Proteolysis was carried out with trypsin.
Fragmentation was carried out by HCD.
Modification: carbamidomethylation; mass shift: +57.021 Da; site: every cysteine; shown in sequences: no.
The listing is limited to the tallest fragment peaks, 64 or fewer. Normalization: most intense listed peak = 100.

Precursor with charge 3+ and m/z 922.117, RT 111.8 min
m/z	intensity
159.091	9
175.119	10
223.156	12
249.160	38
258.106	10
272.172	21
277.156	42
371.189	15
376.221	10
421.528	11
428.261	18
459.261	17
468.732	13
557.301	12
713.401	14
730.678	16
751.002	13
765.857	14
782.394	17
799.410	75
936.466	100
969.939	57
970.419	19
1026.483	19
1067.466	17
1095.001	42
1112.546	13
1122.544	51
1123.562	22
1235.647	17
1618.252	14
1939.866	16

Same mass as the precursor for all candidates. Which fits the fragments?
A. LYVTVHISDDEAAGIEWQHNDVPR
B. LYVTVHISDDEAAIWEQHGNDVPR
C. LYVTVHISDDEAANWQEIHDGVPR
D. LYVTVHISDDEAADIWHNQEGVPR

D: LYVTVHISDDEAADIWHNQEGVPR.

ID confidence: 0.99
Peak labels:
| m/z | ion |
|---|---|
| 159.091 | imm(W) |
| 175.119 | y1 |
| 249.160 | a2 |
| 272.172 | y2 |
| 277.156 | b2 |
| 376.221 | b3 |
| 428.261 | y4 |
| 459.261 | b4-H2O |
| 468.732 | y8++ |
| 557.301 | y5 |
| 713.401 | b6 |
| 782.394 | y7-NH3 |
| 799.410 | y7 |
| 936.466 | y8 |
| 969.939 | y17++ |
| 1026.483 | y18++ |
| 1095.001 | y19++ |
| 1122.544 | y9 |
| 1235.647 | y10 |